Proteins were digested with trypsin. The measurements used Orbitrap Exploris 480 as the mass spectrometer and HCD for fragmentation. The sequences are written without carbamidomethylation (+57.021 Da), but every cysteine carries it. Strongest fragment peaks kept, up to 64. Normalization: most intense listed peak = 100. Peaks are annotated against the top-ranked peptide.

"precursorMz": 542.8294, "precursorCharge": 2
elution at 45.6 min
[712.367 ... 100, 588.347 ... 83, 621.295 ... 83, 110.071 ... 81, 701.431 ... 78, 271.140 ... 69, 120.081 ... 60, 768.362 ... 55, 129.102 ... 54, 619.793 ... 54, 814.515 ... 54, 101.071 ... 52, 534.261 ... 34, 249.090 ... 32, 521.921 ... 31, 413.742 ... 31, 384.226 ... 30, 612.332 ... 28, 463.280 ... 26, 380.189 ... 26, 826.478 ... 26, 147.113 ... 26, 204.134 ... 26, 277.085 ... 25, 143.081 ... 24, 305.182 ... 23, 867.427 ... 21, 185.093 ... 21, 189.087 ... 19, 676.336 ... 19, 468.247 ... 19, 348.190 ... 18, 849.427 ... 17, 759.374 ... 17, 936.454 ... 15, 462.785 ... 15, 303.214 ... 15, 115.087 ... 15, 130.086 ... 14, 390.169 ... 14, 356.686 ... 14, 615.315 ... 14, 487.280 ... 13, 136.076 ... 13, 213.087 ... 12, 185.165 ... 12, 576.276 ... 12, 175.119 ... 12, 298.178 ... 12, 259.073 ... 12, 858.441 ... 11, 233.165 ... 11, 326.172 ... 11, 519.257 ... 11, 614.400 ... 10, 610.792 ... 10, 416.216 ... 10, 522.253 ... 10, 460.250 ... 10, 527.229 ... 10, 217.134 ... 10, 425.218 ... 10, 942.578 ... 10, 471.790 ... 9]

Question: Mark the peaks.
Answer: {"y1": 147.11, "y2": 303.21, "y5": 588.35, "y6": 701.43, "y7": 814.52, "y8": 942.58, "y8^2": 471.79, "b2": 143.08, "b3": 271.14, "b4": 384.23, "y1-H2O": 129.10, "y1-NH3": 130.09, "y8-H2O^2": 462.79, "y8-NH3^2": 463.28, "a2": 115.09, "immonium Q": 101.07}

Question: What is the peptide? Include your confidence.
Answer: AAQLLGIDRK
Estimated probability: 0.99
Could also be: none in contention
Likely interfering peptide: SEKAPVM(+15.99)VFSGTNSR [z=3] - y1 175.12, b4 416.22, y5 534.26, b6 612.33, y6 621.30, b7 759.37, y7 768.36, b8 858.44, y8 867.43